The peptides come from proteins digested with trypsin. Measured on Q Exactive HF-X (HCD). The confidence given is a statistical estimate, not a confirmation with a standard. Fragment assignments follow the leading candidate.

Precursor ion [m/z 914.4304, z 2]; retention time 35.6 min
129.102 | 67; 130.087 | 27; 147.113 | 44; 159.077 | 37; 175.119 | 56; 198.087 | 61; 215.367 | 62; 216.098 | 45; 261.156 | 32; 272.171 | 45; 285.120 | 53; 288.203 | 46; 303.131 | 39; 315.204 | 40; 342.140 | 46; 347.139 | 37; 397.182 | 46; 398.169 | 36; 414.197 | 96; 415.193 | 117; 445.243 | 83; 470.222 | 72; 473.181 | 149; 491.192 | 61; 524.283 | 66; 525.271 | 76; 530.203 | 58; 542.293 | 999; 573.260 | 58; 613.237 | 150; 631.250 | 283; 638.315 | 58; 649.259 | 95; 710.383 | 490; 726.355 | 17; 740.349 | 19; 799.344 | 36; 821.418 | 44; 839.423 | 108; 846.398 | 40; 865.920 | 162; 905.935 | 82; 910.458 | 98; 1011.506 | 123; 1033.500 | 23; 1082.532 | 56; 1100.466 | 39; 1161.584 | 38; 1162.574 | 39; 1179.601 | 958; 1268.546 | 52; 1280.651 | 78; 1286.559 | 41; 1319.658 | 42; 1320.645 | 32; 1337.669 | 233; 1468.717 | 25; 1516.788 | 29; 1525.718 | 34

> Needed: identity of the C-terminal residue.
Lysine, symbol K.

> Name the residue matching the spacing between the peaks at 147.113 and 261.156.
gap=114.043; residue=asparagine (N); residue mass=114.043

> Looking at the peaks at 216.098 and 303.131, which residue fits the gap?
The separation is 87.033, consistent with serine (S) at residue mass 87.032.

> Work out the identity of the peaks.
y1: 147.113
y2: 261.156
y4: 445.243
y5: 542.293
y7: 710.383
y8: 839.423
y9: 910.458
y10: 1011.506
y11: 1082.532
y12: 1179.601
y13: 1280.651
y14: 1337.669
y15: 1468.717
y16: 1525.718
b3: 216.098
b4: 303.131
b6: 491.192
b8: 649.259
b15: 1286.559
y1-H2O: 129.102
y1-NH3: 130.087
y5-H2O: 524.283
y5-NH3: 525.271
y8-H2O: 821.418
y12-H2O: 1161.584
y12-NH3: 1162.574
y14-H2O: 1319.658
y14-NH3: 1320.645
y15-NH3 2+: 726.355
b3-H2O: 198.087
b4-H2O: 285.120
b5-H2O: 342.140
b6-H2O: 473.181
b7-H2O: 530.203
b8-H2O: 631.250
b10-H2O: 799.344
b13-H2O: 1100.466
b15-H2O: 1268.546
precursor-NH3 2+: 905.935
int SA: 159.077
int ASGM: 347.139
int PATAE: 470.222

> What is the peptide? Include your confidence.
- GSASGMGTPATAEPAPPSNK | confident